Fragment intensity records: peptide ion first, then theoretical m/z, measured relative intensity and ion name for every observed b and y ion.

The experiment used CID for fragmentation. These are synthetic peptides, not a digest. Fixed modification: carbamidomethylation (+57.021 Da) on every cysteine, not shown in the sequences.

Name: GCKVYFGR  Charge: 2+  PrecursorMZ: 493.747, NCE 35
175.119 2 y1
218.059 11 b2
232.140 5 y2
346.154 14 b3
379.209 15 y3
385.221 41 y6^2
445.223 45 b4
465.237 10 y7^2
542.272 100 y4
608.286 7 b5
641.341 92 y5
755.354 4 b6
769.436 31 y6
812.376 1 b7

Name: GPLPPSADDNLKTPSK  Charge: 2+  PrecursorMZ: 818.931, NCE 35
331.198 4 y3
432.245 3 y4
560.340 1 y5
620.340 1 b7
636.825 2 y12^2
685.352 100 y13^2
735.367 1 b8
741.894 5 y14^2
745.878 1 b15^2
787.467 6 y7
790.420 2 y15^2
850.394 1 b9
902.494 3 y8
1017.521 2 y9
1175.590 1 y11
1205.616 5 b12
1272.643 7 y12
1306.664 3 b13
1369.696 6 y13

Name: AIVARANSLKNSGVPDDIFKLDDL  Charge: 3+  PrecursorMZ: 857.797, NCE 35
284.197 1 b3
355.234 2 b4
475.240 6 y4
511.335 9 b5
512.817 7 b10^2
569.838 13 b11^2
582.372 11 b6
595.801 8 y10^2
603.335 7 y5
613.354 8 b12^2
641.865 2 b13^2
645.335 2 y11^2
673.846 12 y12^2
691.399 22 b14^2
696.415 21 b7
717.362 4 y13^2
739.926 1 b15^2
750.403 15 y6
774.383 6 y14^2
783.447 24 b8
797.439 22 b16^2
838.430 13 y15^2
863.487 5 y7
894.973 2 y16^2
896.531 64 b9
911.495 12 b18^2
938.489 2 y17^2
978.514 18 y8
985.029 16 b19^2
995.510 4 y18^2
1024.626 12 b10
1031.029 7 y19^2
1049.076 31 b20^2
1093.541 5 y9
1105.618 1 b21^2
1138.669 4 b11
1144.598 5 y21^2
1163.132 2 b22^2
1190.594 100 y10
1220.645 1 b23^2
1225.701 2 b12
1289.662 2 y11
1346.684 6 y12
1381.791 8 b14
1433.716 4 y13
1547.759 4 y14

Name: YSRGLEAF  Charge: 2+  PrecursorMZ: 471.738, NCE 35
166.086 58 y1
237.123 36 y2
251.103 2 b2
289.158 1 b5^2
353.680 3 b6^2
366.166 14 y3
389.198 42 b7^2
390.206 13 y7^2
407.204 7 b3
536.271 1 y5
577.309 16 b5
692.373 5 y6
706.352 53 b6
777.389 100 b7
779.405 6 y7

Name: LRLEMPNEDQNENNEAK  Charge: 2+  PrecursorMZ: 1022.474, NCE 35
347.193 1 y3
383.277 3 b3
461.235 4 y4
512.319 35 b4
531.228 1 y9^2
575.278 13 y5
613.795 2 b10^2
643.360 46 b5
652.771 1 y11^2
670.817 2 b11^2
701.297 3 y12^2
704.321 7 y6
735.338 3 b12^2
740.412 4 b6
766.818 3 y13^2
792.360 3 b13^2
818.364 12 y7
831.339 3 y14^2
849.381 6 b14^2
854.455 19 b7
887.881 2 y15^2
913.902 12 b15^2
946.422 36 y8
949.421 12 b16^2
965.932 5 y16^2
983.498 35 b8
1061.449 18 y9
1098.525 100 b9
1190.492 4 y10
1226.583 20 b10
1304.535 3 y11
1340.626 14 b11
1401.588 32 y12
1469.669 27 b12
1532.628 15 y13
1583.712 11 b13
1661.671 2 y14
1697.755 8 b14
1774.755 5 y15
1826.797 14 b15
1897.834 6 b16

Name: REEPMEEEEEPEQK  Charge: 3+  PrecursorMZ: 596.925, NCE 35
251.137 4 y4^2
275.171 1 y2
380.180 3 y6^2
386.668 5 b6^2
404.214 1 y3
415.194 6 b3
444.701 5 y7^2
451.190 10 b7^2
501.267 61 y4
509.222 8 y8^2
512.246 3 b4
515.711 35 b8^2
573.743 6 y9^2
580.232 49 b9^2
630.309 30 y5
643.287 11 b5
644.754 100 b10^2
687.790 2 y11^2
693.280 3 b11^2
757.801 6 b12^2
759.352 21 y6
772.329 16 b6
821.831 53 b13^2
888.395 6 y7
901.372 9 b7
1017.437 3 y8
1030.415 5 b8
1159.457 2 b9
1288.500 2 b10

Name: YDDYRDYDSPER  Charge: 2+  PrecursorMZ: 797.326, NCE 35
401.214 2 y3
488.246 100 y4
519.236 1 y8^2
600.768 92 y9^2
603.273 2 y5
658.281 42 y10^2
710.270 1 b11^2
713.289 24 b5
766.337 13 y6
828.316 19 b6
881.364 6 y7
991.379 1 b7
1106.406 85 b8
1193.438 3 b9
1419.534 5 b11